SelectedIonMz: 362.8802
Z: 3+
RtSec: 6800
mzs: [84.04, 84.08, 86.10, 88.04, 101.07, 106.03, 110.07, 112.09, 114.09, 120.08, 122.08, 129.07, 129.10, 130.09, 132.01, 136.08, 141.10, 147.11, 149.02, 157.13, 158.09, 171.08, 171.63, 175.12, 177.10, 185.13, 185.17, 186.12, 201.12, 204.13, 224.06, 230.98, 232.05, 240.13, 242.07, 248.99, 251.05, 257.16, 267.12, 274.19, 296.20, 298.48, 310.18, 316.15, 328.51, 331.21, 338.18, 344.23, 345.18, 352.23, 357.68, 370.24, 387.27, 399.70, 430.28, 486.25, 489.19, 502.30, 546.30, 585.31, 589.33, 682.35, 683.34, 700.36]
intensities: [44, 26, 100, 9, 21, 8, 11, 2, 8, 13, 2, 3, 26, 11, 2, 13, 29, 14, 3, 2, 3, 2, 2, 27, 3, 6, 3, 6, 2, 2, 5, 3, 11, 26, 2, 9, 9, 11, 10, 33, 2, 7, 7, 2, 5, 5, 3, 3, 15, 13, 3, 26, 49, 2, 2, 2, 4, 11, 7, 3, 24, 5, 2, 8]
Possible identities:
1. [Carbamidomethyl]-KAIQSDIVR | 0.65
2. K[Carbamidomethyl]AIQSDIVR | 0.15
Localization is not certain.
Measured neutral mass: 1085.619 Da
Fragment ions for the leading candidate:
* 86.10 = Imm-L/I
* 387.27 = y3
* 84.04 = Imm-Q-17
* 274.19 = y2
* 175.12 = y1
* 240.13 = b2-17
* 370.24 = b3
* 84.08 = Imm-K-17
* 589.33 = y5
* 101.07 = Imm-Q
* 352.23 = b3-18
* 120.08 = b2-18^2
* 257.16 = b2
* 502.30 = y4
* 88.04 = Imm-D
* 700.36 = b6
* 185.13 = AI internal
* 186.12 = b1
* 682.35 = b6-18
* 158.09 = y1-17
* 316.15 = SDI internal
* 112.09 = Imm-R-17
* 157.13 = AI-28 internal

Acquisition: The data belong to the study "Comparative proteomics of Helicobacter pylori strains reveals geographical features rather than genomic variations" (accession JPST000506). The sample: organism: Helicobacter pylori. Proteolysis: trypsin.